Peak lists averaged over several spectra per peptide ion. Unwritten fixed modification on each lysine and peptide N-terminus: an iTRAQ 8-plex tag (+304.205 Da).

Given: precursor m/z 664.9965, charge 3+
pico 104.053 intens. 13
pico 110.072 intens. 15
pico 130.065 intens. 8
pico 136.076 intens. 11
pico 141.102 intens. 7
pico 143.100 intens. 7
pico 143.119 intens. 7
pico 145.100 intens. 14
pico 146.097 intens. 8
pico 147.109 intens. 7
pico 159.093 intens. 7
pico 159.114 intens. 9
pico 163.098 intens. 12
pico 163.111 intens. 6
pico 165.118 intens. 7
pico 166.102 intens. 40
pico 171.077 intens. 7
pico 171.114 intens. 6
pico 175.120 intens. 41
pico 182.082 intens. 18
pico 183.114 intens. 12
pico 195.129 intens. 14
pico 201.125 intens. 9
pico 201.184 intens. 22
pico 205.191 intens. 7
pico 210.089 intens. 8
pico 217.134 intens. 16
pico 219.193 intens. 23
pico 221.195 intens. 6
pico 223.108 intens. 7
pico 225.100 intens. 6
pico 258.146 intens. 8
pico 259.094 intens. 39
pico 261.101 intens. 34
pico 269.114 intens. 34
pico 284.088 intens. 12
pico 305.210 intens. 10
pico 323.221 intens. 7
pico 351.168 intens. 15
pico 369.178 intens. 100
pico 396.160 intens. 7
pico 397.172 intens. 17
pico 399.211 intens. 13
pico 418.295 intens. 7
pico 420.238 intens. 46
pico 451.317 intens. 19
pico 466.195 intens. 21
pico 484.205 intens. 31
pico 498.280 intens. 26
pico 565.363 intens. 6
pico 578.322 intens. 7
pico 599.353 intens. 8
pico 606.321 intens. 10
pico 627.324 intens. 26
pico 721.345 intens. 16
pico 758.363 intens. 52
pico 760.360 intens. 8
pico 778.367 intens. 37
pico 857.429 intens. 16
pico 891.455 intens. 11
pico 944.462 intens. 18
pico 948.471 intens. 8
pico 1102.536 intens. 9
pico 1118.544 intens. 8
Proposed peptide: DWN(deam)GLGTSVMEVSHR 0.99
Modified residues: deamidation on N3; Molecular formula: C78[13C]7H133N24[15N]O28S; Intensity explained: 37%; Backbone bonds with an ion: 13 of 14; From protein: Phosphoserine aminotransferase (serC, P23721)
Annotation: y1+ +R = 175.120, y3+ +SH = 399.211, y4+ +V = 498.280, y5+ +E = 627.324, y6+ +M = 758.363, y7+ +V = 857.429, y8+ +S = 944.462, y10+ +GT = 1102.536, b1+ +D = 420.238, b2+ +W = 606.321, b3+ +N(deam) = 721.345, b4+ +G = 778.367, b5+ +L = 891.455, b6+ +G = 948.471, b4-H2O+ = 760.360, b8-H2O+ = 1118.544, a2+ = 578.322, imm M = 104.053, imm H = 110.072, imm W = 159.093, tag ion = 305.210

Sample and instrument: Sample from Escherichia coli. Fragmentation was done with HCD.